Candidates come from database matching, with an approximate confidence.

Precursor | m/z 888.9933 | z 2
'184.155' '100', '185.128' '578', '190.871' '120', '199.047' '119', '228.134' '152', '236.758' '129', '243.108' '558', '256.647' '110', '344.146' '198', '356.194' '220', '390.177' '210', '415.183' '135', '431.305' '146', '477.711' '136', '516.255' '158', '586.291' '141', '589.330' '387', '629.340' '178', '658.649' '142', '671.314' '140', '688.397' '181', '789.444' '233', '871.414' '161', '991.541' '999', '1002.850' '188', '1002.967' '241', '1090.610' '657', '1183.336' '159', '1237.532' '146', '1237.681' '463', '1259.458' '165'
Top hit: IAINQFVTTTVGGQTVK, probability 90%
Mods: none
Cleavages seen: 7 of 16
Measured neutral mass: 1775.972 Da
Peak annotations:
'184.155' '100' [none], '185.128' '578' [b2], '190.871' '120' [none], '199.047' '119' [none], '228.134' '152' [int IN], '236.758' '129' [none], '243.108' '558' [int NQ], '256.647' '110' [none], '344.146' '198' [none], '356.194' '220' [int INQ], '390.177' '210' [int NQF], '415.183' '135' [none], '431.305' '146' [none], '477.711' '136' [none], '516.255' '158' [none], '586.291' '141' [none], '589.330' '387' [y6], '629.340' '178' [none], '658.649' '142' [none], '671.314' '140' [none], '688.397' '181' [y7], '789.444' '233' [y8], '871.414' '161' [none], '991.541' '999' [y10], '1002.850' '188' [none], '1002.967' '241' [none], '1090.610' '657' [y11], '1183.336' '159' [none], '1237.532' '146' [none], '1237.681' '463' [y12], '1259.458' '165' [none]

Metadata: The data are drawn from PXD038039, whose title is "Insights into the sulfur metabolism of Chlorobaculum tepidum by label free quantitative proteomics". Species sampled: Chlorobaculum tepidum TLS. Experimental condition: material: whole cell lysate; time: 40 hours post incubation. Protease used: trypsin. Fragmented using HCD.